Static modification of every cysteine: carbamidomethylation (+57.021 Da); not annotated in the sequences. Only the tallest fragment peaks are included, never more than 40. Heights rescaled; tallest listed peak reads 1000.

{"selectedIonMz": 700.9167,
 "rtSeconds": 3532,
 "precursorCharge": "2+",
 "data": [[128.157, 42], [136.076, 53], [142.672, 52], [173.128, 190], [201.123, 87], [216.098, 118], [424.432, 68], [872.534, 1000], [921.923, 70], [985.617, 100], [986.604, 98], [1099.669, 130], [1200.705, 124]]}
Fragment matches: y7 = 872.534, y8 +L = 985.617, y9 +N = 1099.669, y10 +T = 1200.705, b2 +SL = 201.123, a2 = 173.128, internal TN = 216.098
First choice: SLTNLPLNLLFR [90%]
PTMs: none | Chemical formula: C65H109N17O17 | Calculated monoisotopic mass: 1399.8187 Da | Mass error: +0.1 ppm | Matched intensity: 82% | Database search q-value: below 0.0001 | Protein match: Mitochondrial F-box protein MFB1 (MFB1, Q04922) | Residues: 16-27 | Species: Saccharomyces cerevisiae | Neutral mass: 1399.819 Da | Order not fixed by the main ion series: S1-L2, P6-R12

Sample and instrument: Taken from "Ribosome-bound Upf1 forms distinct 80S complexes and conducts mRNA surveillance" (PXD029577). Biological source: Saccharomyces cerevisiae. The protein sample was treated with trypsin for digestion.